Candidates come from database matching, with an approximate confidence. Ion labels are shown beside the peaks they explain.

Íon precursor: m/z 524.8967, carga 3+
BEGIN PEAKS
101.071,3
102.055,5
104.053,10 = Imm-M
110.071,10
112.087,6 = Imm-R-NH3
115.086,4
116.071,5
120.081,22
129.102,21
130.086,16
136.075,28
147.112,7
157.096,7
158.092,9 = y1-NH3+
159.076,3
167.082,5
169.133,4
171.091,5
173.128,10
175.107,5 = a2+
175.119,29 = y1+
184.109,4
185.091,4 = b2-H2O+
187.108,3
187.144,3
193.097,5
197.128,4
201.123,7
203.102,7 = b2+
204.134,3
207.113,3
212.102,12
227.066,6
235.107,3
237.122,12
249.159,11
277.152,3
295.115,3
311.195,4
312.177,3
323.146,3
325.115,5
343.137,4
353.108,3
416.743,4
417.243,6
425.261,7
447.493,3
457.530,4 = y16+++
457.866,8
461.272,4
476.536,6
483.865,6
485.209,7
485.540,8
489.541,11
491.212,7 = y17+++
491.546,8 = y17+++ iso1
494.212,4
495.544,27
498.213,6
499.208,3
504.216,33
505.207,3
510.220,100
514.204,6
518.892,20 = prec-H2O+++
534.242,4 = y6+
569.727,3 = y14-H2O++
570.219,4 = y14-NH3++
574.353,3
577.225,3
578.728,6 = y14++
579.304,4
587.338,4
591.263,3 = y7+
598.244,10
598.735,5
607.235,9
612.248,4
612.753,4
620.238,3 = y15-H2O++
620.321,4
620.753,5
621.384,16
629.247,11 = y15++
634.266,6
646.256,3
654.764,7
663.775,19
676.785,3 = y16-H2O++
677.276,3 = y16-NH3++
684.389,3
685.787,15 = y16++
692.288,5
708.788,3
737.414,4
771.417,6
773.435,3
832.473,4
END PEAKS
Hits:
* TTITELGGGGGGGGGGMR with a calcium ion in place of two protons (+37.947 Da) (unlocalised), probability 35%
Neutral mass: 1571.668 Da

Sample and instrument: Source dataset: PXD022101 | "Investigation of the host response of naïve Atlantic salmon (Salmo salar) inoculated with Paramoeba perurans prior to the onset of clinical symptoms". Source organism: Salmo salar. Sample conditions: material: blood serum. Protease: trypsin. Acquisition: HCD on Q Exactive.